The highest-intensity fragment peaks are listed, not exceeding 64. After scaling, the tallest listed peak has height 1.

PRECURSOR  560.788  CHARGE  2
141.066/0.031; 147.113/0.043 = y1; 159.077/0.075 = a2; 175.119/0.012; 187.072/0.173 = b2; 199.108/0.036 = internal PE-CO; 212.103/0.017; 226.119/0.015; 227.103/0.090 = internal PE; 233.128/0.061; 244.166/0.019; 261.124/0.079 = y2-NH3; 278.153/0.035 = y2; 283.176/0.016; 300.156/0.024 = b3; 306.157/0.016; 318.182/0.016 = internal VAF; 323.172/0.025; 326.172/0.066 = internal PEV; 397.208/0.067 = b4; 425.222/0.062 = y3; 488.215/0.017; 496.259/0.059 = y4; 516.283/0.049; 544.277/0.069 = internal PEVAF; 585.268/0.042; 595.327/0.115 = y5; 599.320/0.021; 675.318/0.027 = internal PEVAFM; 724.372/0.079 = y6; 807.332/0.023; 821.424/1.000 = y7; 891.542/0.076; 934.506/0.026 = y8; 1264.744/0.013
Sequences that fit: {"GEIPEVAFMK": "99%"}
Mods: none | Elemental formula: C51H81N11O15S | Cleavages seen: 8 of 9 | Species: Mus musculus | Order not fixed by the main ion series: G1-E2

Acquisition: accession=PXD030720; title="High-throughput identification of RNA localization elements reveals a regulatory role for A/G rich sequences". Species sampled: Mus musculus. The sample: material: RNA pull-down eluate from differentiated neuronal cell lysate; extract: desthiobiotinylated RNA affinity purification. Proteolysis: trypsin. Acquisition instrument: Q Exactive HF. The software merged each recognised isotope cluster into one peak at charge 1.